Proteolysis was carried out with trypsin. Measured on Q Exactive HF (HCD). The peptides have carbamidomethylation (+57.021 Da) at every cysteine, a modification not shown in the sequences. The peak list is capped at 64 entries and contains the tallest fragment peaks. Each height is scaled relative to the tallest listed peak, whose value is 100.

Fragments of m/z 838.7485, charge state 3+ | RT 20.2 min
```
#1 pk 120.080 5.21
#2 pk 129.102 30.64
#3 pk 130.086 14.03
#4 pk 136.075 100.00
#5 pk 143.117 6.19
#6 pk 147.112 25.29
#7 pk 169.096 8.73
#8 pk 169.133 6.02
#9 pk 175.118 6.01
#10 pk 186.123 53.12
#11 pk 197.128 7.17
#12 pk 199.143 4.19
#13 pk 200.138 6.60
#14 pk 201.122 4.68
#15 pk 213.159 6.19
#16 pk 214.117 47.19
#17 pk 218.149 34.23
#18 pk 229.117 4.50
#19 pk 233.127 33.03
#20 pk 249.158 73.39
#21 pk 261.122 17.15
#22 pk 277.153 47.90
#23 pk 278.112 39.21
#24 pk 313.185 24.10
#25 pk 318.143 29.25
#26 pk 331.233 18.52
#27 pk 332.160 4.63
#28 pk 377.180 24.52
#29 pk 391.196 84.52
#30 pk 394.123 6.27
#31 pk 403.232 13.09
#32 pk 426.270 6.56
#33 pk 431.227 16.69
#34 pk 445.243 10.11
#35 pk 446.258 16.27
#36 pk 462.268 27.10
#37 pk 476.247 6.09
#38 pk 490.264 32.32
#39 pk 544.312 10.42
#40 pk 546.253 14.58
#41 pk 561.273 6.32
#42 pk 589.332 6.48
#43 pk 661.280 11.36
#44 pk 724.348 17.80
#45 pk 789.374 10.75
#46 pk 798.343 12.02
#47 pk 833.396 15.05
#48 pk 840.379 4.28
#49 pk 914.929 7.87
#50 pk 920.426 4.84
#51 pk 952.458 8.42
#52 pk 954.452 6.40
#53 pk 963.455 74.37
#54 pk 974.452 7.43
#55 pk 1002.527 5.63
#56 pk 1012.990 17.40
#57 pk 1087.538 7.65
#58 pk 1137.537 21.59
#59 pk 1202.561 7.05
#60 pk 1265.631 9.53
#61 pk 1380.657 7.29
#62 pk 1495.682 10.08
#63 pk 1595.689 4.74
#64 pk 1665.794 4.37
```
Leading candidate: LYNVVPYGIDDKGQIDYDDLAK [99%]
PTMs: none
Calculated mass: 2513.2326 Da
Precursor error: -3.5 ppm
Order not fixed by the main ion series: L1-Y2, G8-I9, G13-Q14, I15-D16, Y17-D18
Ion assignments: 129.102 is y1-H2O; 130.086 is y1-NH3; 136.075 is imm. Y; 147.112 is y1; 169.133 is VP-CO internal; 186.123 is KG internal; 197.128 is VP internal; 199.143 is VV internal; 200.138 is y2-H2O; 201.122 is y2-NH3; 214.117 is NV internal; 218.149 is y2; 229.117 is ID internal; 233.127 is PY-CO internal; 249.158 is a2; 261.122 is PY internal; 277.153 is b2; 278.112 is YN internal; 313.185 is NVV internal; 318.143 is PYG internal; 331.233 is y3; 377.180 is YNV internal; 391.196 is b3; 394.123 is DYD internal; 431.227 is PYGI internal; 446.258 is y4; 462.268 is a4; 476.247 is YNVV internal; 490.264 is b4; 546.253 is PYGID internal; 589.332 is b5; 661.280 is PYGIDD internal; 724.348 is y6; 833.396 is y15++; 914.929 is y16++; 952.458 is y8; 954.452 is y17-H2O++; 963.455 is y17++; 1002.527 is b9-NH3; 1012.990 is y18++; 1137.537 is y10; 1265.631 is y11; 1380.657 is y12; 1495.682 is y13; 1665.794 is y15